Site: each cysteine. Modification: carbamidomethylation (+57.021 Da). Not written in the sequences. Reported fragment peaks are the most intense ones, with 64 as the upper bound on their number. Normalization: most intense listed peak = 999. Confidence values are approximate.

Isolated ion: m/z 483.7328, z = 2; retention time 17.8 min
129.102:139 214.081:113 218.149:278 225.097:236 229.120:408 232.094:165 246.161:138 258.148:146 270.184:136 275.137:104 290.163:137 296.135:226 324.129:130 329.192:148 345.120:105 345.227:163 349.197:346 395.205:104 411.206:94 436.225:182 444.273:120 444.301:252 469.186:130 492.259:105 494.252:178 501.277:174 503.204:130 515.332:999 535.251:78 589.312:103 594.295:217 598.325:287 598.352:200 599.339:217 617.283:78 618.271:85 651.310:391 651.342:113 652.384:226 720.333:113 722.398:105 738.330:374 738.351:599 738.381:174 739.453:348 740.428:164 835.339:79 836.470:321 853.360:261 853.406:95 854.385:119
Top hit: LDSGSASMAK, confident, 99%
Modifications: none
Formula: C38H67N11O16S
Mass error: +2.3 ppm
Organism: Mus musculus
Labelled peaks: 129.102 y(1)-H2O, 214.081 int SGS-H2O, 218.149 y(2), 229.120 b(2), 232.094 int SGS, 349.197 y(3), 436.225 y(4), 594.295 y(6), 618.271 b(7), 651.310 y(7), 720.333 y(8)-H2O, 738.351 y(8), 853.360 y(9)

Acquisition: The biological source of the sample is Mus musculus. Sample details: run type: fraction series; material: cardiac mitochondria; extract: SDS-PAGE in-gel tryptic digest. The digest was prepared with trypsin. Spectra from TripleTOF 5600.